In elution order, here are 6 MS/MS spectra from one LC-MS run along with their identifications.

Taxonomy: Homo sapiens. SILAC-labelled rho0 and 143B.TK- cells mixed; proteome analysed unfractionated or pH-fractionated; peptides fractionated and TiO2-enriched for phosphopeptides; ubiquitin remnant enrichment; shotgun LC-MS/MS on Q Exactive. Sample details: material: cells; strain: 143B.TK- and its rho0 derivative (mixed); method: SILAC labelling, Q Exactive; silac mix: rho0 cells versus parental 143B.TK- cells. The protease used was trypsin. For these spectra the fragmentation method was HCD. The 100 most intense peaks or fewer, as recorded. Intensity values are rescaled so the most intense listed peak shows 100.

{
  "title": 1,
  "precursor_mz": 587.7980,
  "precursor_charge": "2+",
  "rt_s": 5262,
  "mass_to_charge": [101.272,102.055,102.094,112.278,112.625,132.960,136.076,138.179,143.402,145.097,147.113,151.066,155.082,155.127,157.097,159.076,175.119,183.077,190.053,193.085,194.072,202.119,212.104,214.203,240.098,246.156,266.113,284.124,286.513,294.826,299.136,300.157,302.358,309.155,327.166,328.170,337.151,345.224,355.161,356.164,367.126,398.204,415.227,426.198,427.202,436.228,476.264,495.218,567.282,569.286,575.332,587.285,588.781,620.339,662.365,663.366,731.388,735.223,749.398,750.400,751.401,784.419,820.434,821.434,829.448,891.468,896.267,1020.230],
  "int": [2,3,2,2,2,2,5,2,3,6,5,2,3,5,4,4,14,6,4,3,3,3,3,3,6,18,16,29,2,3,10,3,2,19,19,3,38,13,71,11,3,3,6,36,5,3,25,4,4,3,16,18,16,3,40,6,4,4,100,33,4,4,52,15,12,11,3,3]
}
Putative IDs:
* [-17.0265]-QATAASSVMVAR, secure, 99%
Theoretical neutral mass: 1173.5812 Da
Bond coverage: 10 of 11
Annotation: 155.082 is a2 | 159.076 is internal AS | 175.119 is y1 | 183.077 is b2 | 246.156 is y2 | 266.113 is b3-H2O | 284.124 is b3 | 327.166 is a4 | 328.170 is a4+i | 337.151 is b4-H2O | 345.224 is y3 | 355.161 is b4 | 356.164 is b4+i | 398.204 is a5 | 426.198 is b5 | 427.202 is b5+i | 476.264 is y4 | 495.218 is b6-H2O | 575.332 is y5 | 662.365 is y6 | 663.366 is y6+i | 731.388 is y7-H2O | 749.398 is y7 | 750.400 is y7+i | 751.401 is y7+2i | 820.434 is y8 | 821.434 is y8+i | 891.468 is y9

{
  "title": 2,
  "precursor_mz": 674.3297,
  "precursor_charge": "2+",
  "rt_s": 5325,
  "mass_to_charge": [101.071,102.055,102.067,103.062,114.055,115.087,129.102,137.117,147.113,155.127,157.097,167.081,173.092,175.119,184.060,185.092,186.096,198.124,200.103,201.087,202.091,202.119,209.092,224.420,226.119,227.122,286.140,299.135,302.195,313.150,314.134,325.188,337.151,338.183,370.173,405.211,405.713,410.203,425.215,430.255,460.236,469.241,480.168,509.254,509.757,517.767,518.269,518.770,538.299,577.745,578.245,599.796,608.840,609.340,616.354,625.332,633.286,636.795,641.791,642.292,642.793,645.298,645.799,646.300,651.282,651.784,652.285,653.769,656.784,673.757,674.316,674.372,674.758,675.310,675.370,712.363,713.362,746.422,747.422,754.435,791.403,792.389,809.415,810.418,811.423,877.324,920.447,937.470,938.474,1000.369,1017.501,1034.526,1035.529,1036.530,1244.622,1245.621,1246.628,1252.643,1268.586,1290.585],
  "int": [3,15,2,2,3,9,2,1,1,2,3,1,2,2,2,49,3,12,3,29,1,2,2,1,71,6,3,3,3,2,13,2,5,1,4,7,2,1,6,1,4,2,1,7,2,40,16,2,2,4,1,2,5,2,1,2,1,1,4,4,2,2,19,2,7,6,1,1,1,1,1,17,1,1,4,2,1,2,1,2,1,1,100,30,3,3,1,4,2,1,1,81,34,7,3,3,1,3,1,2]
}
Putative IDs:
* [+42.0106]-AAEPQPSSLSYR, secure, 99%
Theoretical neutral mass: 1346.6466 Da
Bond coverage: 11 of 11
Annotation: 101.071 is immonium Q | 102.055 is immonium E | 114.055 is b1 | 157.097 is a2 | 167.081 is b2-H2O | 173.092 is internal AE-CO | 175.119 is y1 | 185.092 is b2 | 186.096 is b2+i | 198.124 is internal PQ-CO | 201.087 is internal AE | 202.091 is internal AE+i | 226.119 is internal PQ | 227.122 is internal PQ+i | 286.140 is a3 | 313.150 is internal QPS | 314.134 is b3 | 338.183 is y2 | 405.211 is y7²⁺ | 405.713 is y7²⁺+i | 410.203 is internal PQPS | 425.215 is y3 | 460.236 is y8-H2O²⁺ | 469.241 is y8²⁺ | 509.254 is y9-NH3²⁺ | 509.757 is y9-NH3²⁺+i | 517.767 is y9²⁺ | 518.269 is y9²⁺+i | 518.770 is y9²⁺+2i | 538.299 is y4 | 625.332 is y5 | 712.363 is y6 | 713.362 is y6+i | 791.403 is y7-H2O | 792.389 is y7-NH3 | 809.415 is y7 | 810.418 is y7+i | 811.423 is y7+2i | 920.447 is y8-NH3 | 937.470 is y8 | 938.474 is y8+i | 1017.501 is y9-NH3 | 1034.526 is y9 | 1035.529 is y9+i | 1036.530 is y9+2i

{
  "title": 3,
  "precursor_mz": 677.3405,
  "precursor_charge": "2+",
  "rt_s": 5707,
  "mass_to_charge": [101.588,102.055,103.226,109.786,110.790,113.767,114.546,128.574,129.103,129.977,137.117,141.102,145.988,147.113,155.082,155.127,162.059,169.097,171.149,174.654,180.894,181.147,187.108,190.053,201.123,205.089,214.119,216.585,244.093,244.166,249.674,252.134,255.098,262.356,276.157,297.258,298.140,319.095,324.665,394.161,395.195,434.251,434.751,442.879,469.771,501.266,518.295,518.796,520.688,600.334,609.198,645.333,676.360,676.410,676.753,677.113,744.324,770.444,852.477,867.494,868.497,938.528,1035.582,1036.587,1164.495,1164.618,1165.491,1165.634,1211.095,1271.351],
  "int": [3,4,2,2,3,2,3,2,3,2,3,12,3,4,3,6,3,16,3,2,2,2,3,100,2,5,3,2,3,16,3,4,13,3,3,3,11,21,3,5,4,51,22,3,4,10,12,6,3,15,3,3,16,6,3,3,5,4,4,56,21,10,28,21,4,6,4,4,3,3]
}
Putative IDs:
* [+42.0106]-M[+15.9949]EPAPGLVEQPK, secure, 99%
Theoretical neutral mass: 1352.6646 Da
Bond coverage: 9 of 11
Annotation: 102.055 is immonium E | 129.103 is y1-H2O | 141.102 is internal PA-CO | 147.113 is y1 | 155.082 is internal PG | 162.059 is a1 | 169.097 is internal PA | 190.053 is b1 | 244.166 is y2 | 255.098 is b2-CH4SO | 298.140 is internal EPA | 319.095 is b2 | 395.195 is internal EPAP | 434.251 is y8²⁺ | 434.751 is y8²⁺+i | 469.771 is y9²⁺ | 501.266 is y4 | 518.295 is y10²⁺ | 518.796 is y10²⁺+i | 600.334 is y5 | 770.444 is y7 | 867.494 is y8 | 868.497 is y8+i | 938.528 is y9 | 1035.582 is y10 | 1036.587 is y10+i | 1164.618 is y11

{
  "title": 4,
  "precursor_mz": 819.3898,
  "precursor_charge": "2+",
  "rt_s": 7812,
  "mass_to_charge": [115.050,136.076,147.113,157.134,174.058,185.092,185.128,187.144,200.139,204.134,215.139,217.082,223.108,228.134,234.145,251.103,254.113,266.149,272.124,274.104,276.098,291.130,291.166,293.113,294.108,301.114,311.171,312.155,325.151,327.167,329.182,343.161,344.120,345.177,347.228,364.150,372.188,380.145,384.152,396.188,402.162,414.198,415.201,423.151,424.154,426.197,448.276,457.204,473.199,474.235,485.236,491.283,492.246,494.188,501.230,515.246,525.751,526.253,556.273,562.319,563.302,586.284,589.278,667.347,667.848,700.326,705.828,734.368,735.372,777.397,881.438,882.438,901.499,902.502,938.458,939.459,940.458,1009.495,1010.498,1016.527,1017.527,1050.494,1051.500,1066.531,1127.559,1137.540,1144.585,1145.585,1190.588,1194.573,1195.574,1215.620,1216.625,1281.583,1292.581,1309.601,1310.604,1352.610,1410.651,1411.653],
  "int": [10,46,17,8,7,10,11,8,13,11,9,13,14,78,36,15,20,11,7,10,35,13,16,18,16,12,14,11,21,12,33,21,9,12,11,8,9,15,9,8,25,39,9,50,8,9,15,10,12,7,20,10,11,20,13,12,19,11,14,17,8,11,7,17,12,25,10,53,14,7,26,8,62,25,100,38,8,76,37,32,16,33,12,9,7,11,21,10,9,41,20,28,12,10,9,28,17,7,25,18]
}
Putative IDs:
* [+43.0058]-AITDGQAGFGNDTLSK, secure, 99%
Theoretical neutral mass: 1636.7693 Da
Bond coverage: 14 of 15
Annotation: 115.050 is b1 | 147.113 is y1 | 200.139 is a2 | 228.134 is b2 | 234.145 is y2 | 274.104 is internal TDG | 301.114 is internal DGQ | 311.171 is b3-H2O | 329.182 is b3 | 347.228 is y3 | 402.162 is internal TDGQ | 426.197 is b4-H2O | 448.276 is y4 | 501.230 is b5 | 563.302 is y5 | 589.278 is y12-NH3²⁺ | 700.326 is b7 | 705.828 is y14²⁺ | 734.368 is y7 | 735.372 is y7+i | 881.438 is y8 | 882.438 is y8+i | 938.458 is y9 | 939.459 is y9+i | 940.458 is y9+2i | 1009.495 is y10 | 1010.498 is y10+i | 1194.573 is y12 | 1195.574 is y12+i | 1292.581 is y13-NH3 | 1309.601 is y13 | 1310.604 is y13+i | 1410.651 is y14 | 1411.653 is y14+i

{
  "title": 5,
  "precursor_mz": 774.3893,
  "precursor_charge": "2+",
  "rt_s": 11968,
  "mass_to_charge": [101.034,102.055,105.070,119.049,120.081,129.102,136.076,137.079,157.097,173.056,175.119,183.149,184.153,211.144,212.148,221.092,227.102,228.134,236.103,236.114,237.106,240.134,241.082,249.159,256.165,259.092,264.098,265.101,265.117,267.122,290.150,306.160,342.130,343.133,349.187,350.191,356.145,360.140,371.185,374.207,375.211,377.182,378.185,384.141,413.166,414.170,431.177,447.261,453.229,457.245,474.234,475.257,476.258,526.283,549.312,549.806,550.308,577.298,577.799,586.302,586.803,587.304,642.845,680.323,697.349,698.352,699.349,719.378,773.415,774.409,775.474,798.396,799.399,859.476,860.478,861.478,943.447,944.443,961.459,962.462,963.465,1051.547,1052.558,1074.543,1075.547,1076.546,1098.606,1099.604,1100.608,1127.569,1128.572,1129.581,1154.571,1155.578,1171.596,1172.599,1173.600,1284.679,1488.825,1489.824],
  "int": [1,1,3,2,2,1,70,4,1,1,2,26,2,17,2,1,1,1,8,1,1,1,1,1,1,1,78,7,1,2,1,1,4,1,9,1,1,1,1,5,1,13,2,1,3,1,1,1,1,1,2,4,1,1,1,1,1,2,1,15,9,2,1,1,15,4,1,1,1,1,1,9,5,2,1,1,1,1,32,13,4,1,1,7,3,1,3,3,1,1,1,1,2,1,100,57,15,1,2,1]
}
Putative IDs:
* [+43.0058]-GYIPIYTPFFMR, secure, 99%
Theoretical neutral mass: 1546.7643 Da
Bond coverage: 10 of 11
Annotation: 101.034 is b1 | 120.081 is immonium F | 136.076 is immonium Y | 137.079 is immonium Y+i | 175.119 is y1 | 183.149 is internal IP-CO | 184.153 is internal IP-CO+i | 211.144 is internal IP | 212.148 is internal IP+i | 236.103 is a2 | 237.106 is a2+i | 264.098 is b2 | 265.101 is b2+i | 265.117 is internal YT | 306.160 is y2 | 349.187 is a3 | 350.191 is a3+i | 374.207 is internal YIP | 375.211 is internal YIP+i | 377.182 is b3 | 378.185 is b3+i | 453.229 is y3 | 474.234 is b4 | 475.257 is internal PIYT | 476.258 is internal PIYT+i | 577.298 is y9-H2O²⁺ | 577.799 is y9-H2O²⁺+i | 586.302 is y9²⁺ | 586.803 is y9²⁺+i | 587.304 is y9²⁺+2i | 642.845 is y10²⁺ | 680.323 is y5-NH3 | 697.349 is y5 | 698.352 is y5+i | 699.349 is y5+2i | 719.378 is internal PIYTPF | 798.396 is y6 | 799.399 is y6+i | 943.447 is y7-H2O | 944.443 is y7-H2O+i | 961.459 is y7 | 962.462 is y7+i | 963.465 is y7+2i | 1074.543 is y8 | 1075.547 is y8+i | 1076.546 is y8+2i | 1154.571 is y9-NH3 | 1155.578 is y9-NH3+i | 1171.596 is y9 | 1172.599 is y9+i | 1173.600 is y9+2i | 1284.679 is y10

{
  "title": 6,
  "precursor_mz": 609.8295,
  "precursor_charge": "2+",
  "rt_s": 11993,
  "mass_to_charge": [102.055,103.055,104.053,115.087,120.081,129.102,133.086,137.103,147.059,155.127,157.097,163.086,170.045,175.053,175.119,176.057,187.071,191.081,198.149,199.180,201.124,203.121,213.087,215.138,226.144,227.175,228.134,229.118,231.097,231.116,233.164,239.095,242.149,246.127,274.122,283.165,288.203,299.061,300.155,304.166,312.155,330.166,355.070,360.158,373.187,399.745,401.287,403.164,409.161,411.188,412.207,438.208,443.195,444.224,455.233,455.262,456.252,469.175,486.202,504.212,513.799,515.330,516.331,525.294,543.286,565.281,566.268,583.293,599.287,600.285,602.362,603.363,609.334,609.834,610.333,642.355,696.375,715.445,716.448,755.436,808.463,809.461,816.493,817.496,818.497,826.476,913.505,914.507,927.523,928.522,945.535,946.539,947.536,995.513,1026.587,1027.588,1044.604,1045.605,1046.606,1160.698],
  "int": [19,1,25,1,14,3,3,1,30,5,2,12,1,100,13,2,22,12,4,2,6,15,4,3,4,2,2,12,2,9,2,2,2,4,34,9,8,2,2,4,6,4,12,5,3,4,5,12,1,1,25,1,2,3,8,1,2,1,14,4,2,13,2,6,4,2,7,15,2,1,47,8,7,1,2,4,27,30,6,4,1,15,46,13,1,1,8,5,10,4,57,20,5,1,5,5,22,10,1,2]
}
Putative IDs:
* [+43.0058]-MVETLSNLLR, secure, 99%
Theoretical neutral mass: 1217.6438 Da
Bond coverage: 9 of 9
Annotation: 102.055 is immonium E | 104.053 is immonium M | 147.059 is a1 | 175.053 is b1 | 175.119 is y1 | 176.057 is b1+i | 199.180 is internal LL-CO | 201.124 is internal LS | 213.087 is internal ET-H2O | 215.138 is internal TL | 227.175 is internal LL | 228.134 is internal NL | 229.118 is internal VE | 231.097 is internal ET | 246.127 is a2 | 274.122 is b2 | 288.203 is y2 | 312.155 is internal VET-H2O | 330.166 is internal VET | 399.745 is y7-H2O²⁺ | 401.287 is y3 | 403.164 is b3 | 486.202 is b4-H2O | 504.212 is b4 | 513.799 is y9-H2O²⁺ | 515.330 is y4 | 516.331 is y4+i | 599.287 is b5-H2O | 600.285 is b5-H2O+i | 602.362 is y5 | 603.363 is y5+i | 715.445 is y6 | 716.448 is y6+i | 816.493 is y7 | 817.496 is y7+i | 818.497 is y7+2i | 927.523 is y8-H2O | 928.522 is y8-H2O+i | 945.535 is y8 | 946.539 is y8+i | 947.536 is y8+2i | 1026.587 is y9-H2O | 1027.588 is y9-H2O+i | 1044.604 is y9 | 1045.605 is y9+i | 1046.606 is y9+2i